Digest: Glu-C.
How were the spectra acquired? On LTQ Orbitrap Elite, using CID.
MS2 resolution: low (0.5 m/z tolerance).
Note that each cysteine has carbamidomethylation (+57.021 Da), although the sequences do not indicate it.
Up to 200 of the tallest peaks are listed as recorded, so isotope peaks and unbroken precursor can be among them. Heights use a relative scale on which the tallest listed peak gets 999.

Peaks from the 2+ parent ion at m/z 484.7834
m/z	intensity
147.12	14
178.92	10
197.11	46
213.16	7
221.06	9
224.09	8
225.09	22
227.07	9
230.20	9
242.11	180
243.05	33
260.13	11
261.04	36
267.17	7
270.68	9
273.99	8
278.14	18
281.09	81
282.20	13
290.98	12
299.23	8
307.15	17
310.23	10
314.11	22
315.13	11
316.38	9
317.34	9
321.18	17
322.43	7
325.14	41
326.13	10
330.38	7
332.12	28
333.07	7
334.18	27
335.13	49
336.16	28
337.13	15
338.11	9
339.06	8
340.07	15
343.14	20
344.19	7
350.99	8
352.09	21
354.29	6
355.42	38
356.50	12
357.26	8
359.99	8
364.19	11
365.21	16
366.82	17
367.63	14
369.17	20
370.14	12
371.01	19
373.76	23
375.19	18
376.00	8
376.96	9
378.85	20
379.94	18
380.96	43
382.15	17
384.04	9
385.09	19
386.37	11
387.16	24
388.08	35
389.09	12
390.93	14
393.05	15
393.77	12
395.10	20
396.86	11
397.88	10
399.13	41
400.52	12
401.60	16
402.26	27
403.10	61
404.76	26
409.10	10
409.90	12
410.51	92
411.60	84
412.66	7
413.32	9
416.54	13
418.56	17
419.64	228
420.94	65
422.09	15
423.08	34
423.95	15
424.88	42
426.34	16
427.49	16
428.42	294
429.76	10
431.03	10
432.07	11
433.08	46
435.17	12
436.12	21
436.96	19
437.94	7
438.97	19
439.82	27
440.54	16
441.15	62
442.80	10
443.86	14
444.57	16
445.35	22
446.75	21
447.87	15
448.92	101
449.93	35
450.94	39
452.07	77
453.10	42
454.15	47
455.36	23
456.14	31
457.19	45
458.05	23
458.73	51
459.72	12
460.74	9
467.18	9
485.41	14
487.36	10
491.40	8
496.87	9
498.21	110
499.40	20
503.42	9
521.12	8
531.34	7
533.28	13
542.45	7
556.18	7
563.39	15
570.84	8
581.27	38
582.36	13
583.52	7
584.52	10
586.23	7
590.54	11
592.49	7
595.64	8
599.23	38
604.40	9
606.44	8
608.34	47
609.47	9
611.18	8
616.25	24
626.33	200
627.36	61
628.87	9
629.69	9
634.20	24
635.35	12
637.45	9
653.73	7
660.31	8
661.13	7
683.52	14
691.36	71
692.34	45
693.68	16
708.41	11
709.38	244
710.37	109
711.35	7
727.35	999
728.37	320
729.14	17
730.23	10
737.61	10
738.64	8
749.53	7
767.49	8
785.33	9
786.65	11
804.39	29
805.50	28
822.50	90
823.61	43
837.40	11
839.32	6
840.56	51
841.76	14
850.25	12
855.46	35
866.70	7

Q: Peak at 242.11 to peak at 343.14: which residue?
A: Peak-to-peak difference 101.03; matches threonine (T), residue mass 101.05.

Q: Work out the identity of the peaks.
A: 335.13 y3 +GMK | 498.21 y4 +Y | 626.33 y5 +K | 727.35 y6 +T | 855.46 y7 +K | 428.42 y7²⁺ | 242.11 b2 +LK | 343.14 b3 +T | 691.36 b6 +KYG | 822.50 b7 +M | 709.38 y6-H2O | 225.09 b2-NH3 | 325.14 b3-H2O | 616.25 b5-H2O | 804.39 b7-H2O | 499.40 y4 13C | 627.36 y5 13C | 710.37 y6-H2O 13C | 728.37 y6 13C | 823.61 b7 13C

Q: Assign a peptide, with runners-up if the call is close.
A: LKTKYGMK - 99%